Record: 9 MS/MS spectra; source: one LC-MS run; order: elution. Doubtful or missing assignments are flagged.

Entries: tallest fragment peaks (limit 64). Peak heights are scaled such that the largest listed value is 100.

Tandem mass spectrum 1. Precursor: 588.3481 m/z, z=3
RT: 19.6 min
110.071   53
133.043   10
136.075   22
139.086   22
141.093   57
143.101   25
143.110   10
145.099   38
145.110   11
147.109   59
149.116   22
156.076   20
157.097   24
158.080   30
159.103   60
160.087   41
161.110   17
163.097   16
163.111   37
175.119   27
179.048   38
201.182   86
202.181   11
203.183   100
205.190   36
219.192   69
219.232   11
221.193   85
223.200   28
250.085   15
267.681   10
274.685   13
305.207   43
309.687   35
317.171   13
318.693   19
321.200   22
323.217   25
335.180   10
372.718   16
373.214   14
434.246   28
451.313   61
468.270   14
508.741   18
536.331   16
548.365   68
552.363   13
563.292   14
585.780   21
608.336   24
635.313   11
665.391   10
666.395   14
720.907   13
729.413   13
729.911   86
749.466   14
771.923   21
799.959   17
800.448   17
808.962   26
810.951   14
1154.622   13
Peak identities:
y1+ +K[iTRAQ8plex]: 451.313
y2+ +P: 548.365
y2++: 274.685
y6++: 665.391
b1+ +[iTRAQ8plex]-E: 434.246
b2+ +E: 563.292
b5++ +YGK[iTRAQ8plex]: 608.336
immonium Y: 136.075
intact tag: 305.207
Top candidate: [iTRAQ8plex]-EEYGK[iTRAQ8plex]PK[iTRAQ8plex]
How sure: low

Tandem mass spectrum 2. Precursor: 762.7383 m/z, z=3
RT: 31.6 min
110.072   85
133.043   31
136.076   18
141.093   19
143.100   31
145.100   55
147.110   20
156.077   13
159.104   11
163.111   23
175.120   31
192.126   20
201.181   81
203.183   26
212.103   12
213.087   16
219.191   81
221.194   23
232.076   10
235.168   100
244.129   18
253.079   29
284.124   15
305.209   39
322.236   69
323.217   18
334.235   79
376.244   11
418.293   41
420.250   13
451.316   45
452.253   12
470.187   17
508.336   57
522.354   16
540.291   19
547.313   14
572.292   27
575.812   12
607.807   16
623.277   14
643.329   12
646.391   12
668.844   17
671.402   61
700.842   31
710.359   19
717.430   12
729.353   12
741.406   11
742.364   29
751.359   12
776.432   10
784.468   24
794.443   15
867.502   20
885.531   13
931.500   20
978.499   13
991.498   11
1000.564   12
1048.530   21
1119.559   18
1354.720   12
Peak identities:
y1+ +K[iTRAQ8plex]: 451.316
y2+ +G: 508.336
y3+ +Y: 671.402
y5+ +TI: 885.531
y6+ +D: 1000.564
y10+: 1354.720
b1+ +[iTRAQ8plex]-L: 418.293
b4+ +M[Oxidation]QT: 794.443
b5+ +H: 931.500
b7++ +PD: 572.292
b8++ +A: 607.807
b9++ +A: 643.329
b10++ +D: 700.842
b11++ +T: 751.359
y10-H2O++: 668.844
b2-H2O+: 547.313
b4-H2O+: 776.432
b5-CH4SO+: 867.502
b11-H2O++: 742.364
int(PDA): 284.124
int(PDAAD): 470.187
immonium H: 110.072
immonium Y: 136.076
Top candidate: [iTRAQ8plex]-LM[Oxidation]QTHPDAADTIYGK[iTRAQ8plex] at M+1
How sure: high
Intensity explained: 35%
Backbone bonds with an ion: 11 of 14
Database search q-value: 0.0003

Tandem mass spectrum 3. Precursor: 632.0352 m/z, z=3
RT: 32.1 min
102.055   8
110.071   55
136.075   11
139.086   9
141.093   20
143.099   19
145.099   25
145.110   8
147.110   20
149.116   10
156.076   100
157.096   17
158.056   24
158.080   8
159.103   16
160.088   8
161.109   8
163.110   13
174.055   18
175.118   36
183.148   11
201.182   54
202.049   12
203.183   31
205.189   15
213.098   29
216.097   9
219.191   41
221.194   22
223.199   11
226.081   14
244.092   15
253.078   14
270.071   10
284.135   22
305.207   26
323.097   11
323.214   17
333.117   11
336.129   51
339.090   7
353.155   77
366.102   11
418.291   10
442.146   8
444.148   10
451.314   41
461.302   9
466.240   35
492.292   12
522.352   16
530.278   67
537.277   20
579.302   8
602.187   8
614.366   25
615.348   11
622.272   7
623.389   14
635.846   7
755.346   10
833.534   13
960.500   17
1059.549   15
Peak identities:
y1+ +K[iTRAQ8plex]: 451.314
y2+ +A: 522.352
y5+ +PLT: 833.534
b7+: 1059.549
b7++: 530.278
Top candidate: [iTRAQ8plex]-RMPTGPDPLTAK[iTRAQ8plex] at M+2
How sure: low

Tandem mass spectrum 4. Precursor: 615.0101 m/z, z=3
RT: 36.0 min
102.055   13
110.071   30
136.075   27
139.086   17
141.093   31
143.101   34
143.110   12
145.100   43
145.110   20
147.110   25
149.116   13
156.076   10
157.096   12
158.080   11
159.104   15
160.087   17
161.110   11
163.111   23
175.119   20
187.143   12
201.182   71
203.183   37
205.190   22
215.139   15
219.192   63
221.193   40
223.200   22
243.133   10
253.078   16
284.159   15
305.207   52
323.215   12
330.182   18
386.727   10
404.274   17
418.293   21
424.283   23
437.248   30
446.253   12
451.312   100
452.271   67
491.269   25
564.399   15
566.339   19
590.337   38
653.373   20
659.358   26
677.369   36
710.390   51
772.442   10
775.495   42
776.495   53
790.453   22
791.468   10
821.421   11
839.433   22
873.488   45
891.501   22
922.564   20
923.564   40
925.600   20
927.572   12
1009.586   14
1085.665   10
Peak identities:
y1+ +K[iTRAQ8plex]: 451.312
y2+ +D: 566.339
y3+ +S: 653.373
y4+ +G: 710.390
y5+ +E: 839.433
b2+ +[iTRAQ8plex]-GE: 491.269
b3+ +V: 590.337
b4+ +S: 677.369
b5+ +L: 790.453
b6+ +T: 891.501
y5-H2O+: 821.421
b4-H2O+: 659.358
b5-H2O+: 772.442
b6-H2O+: 873.488
immonium E: 102.055
intact tag: 305.207
Top candidate: [iTRAQ8plex]-GEVSLTLEGSDK[iTRAQ8plex]
How sure: high
Intensity explained: 31%
Backbone bonds with an ion: 10 of 11
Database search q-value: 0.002

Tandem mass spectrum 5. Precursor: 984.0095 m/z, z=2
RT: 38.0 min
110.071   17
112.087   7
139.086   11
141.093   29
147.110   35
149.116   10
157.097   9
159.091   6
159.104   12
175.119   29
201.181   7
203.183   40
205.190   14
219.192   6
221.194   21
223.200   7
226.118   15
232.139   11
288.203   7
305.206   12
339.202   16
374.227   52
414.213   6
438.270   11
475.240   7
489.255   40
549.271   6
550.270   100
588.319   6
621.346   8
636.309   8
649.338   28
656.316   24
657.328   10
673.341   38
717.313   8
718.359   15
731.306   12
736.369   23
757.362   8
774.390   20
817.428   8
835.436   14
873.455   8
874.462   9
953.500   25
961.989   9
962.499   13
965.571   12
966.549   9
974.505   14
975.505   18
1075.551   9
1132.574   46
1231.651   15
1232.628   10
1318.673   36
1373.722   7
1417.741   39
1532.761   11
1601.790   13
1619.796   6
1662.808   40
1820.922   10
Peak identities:
y1+ +R: 175.119
y2+ +L: 288.203
y6+: 774.390
y8+ +IS: 974.505
y9+ +T: 1075.551
y10+ +R: 1231.651
b3+ +[iTRAQ8plex]-QST: 621.346
b4+ +D: 736.369
b11+: 1532.761
y6-NH3+: 757.362
b4-H2O+: 718.359
b5-H2O+: 874.462
b8-H2O++: 588.319
b12-NH3+: 1662.808
parent-NH3++: 975.505
immonium H: 110.071
immonium R-NH3: 112.087
Top candidate: [iTRAQ8plex]-QSTDRTISN[Deamidated]SHFLR
How sure: very low

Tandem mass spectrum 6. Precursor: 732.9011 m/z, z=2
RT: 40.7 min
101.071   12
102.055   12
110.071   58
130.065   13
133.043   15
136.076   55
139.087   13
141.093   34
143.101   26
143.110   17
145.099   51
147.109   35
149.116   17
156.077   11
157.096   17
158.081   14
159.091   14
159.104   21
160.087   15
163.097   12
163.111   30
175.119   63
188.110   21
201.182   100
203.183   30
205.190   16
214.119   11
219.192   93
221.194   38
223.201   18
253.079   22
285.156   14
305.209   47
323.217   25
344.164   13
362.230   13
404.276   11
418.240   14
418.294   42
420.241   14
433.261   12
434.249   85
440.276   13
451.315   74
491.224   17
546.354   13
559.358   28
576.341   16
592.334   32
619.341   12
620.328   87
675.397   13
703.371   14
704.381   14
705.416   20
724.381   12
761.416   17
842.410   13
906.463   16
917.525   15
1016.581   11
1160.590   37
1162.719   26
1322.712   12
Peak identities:
y1+ +R: 175.119
y5+: 559.358
y7+ +SD: 761.416
b1+ +[iTRAQ8plex]-G: 362.230
b4+ +NLD: 704.381
b6+ +SD: 906.463
b9-NH3+: 1160.590
parent-NH3++: 724.381
Top candidate: [iTRAQ8plex]-GNLDSDLASLR
How sure: low

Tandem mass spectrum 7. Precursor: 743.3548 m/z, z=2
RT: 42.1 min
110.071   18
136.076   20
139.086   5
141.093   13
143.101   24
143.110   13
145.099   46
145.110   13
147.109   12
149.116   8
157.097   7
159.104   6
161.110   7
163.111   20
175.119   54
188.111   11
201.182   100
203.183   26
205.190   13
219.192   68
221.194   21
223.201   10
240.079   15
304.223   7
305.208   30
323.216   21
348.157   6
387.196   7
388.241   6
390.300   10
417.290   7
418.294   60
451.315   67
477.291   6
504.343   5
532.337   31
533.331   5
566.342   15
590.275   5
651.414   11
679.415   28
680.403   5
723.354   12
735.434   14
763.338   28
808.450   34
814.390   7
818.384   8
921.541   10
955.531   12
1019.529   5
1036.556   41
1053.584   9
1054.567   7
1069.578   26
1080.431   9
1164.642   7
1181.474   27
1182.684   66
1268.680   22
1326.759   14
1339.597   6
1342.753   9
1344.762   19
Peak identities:
y1+ +R: 175.119
y5+: 763.338
y8+ +AMD: 1080.431
b2+ +[iTRAQ8plex]-TA: 477.291
b4+ +MD: 723.354
immonium Y: 136.076
intact tag: 305.208
Top candidate: [iTRAQ8plex]-TAMDYFYDR
How sure: low

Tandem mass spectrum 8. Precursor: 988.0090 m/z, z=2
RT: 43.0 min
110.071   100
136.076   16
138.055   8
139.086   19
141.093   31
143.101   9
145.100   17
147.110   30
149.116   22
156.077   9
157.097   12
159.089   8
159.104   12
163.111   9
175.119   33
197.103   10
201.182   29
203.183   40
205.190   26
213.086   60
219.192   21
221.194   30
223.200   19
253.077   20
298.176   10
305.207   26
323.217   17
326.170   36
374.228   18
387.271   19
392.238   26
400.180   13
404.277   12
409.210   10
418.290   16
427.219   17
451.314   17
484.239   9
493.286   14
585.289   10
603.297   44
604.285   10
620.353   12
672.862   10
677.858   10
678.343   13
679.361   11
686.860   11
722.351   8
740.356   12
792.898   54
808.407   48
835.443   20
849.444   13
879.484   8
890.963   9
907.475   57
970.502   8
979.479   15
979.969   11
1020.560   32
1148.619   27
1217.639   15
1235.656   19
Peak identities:
y6+: 603.297
y7+ +H: 740.356
b1+ +[iTRAQ8plex]-S: 392.238
b2+ +T: 493.286
b3+ +W: 679.361
b4+ +E: 808.407
b5+ +V: 907.475
b6+ +I: 1020.560
b7+ +Q: 1148.619
b8+ +S: 1235.656
b9++ +H: 686.860
b11++ +PD: 792.898
b12++ +I: 849.444
y6-H2O+: 585.289
y7-H2O+: 722.351
b8-H2O+: 1217.639
b9-H2O++: 677.858
b9-NH3++: 678.343
b13-H2O++: 890.963
a5+: 879.484
parent-NH3++: 979.479
int(PD): 213.086
int(PDI): 326.170
int(PDIT): 427.219
int(PDITG): 484.239
immonium H: 110.071
immonium W: 159.089
Top candidate: [iTRAQ8plex]-STWEVIQSHPDITGT
How sure: high
Intensity explained: 51%
Backbone bonds with an ion: 11 of 14
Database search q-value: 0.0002

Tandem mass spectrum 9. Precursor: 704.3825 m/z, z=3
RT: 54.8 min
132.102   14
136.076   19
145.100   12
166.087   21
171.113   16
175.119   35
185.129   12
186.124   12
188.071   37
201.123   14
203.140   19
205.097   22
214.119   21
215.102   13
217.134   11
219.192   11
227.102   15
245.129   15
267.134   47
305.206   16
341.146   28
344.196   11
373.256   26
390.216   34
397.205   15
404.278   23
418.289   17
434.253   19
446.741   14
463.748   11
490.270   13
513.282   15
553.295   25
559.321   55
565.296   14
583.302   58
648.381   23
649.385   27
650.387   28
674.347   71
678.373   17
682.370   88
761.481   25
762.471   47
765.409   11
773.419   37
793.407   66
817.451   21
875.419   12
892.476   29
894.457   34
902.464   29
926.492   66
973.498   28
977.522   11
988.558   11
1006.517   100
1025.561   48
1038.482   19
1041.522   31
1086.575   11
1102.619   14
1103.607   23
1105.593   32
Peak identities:
y1+ +R: 175.119
y3+ +VV: 373.256
y5+ +AD: 559.321
y6+ +N[Deamidated]: 674.347
y7+ +V: 773.419
y8+ +E: 902.464
y9+ +A: 973.498
y10+ +L: 1086.575
b2+ +[iTRAQ8plex]-YD: 583.302
b3+ +V: 682.370
b5+ +PF: 926.492
b6+ +V: 1025.561
b2-H2O+: 565.296
int(VPF): 344.196
immonium Y: 136.076
Top candidate: [iTRAQ8plex]-YDVPFVLAEVN[Deamidated]ADVVR
How sure: high
Intensity explained: 35%
Backbone bonds with an ion: 11 of 15
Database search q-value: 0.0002

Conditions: The sample is from Penaeus vannamei. The sample: material: hepatopancreas; treatment: white spot syndrome virus infection; time: 12 h post infection. Digestion protease: trypsin. The peptides were measured on Q Exactive HF.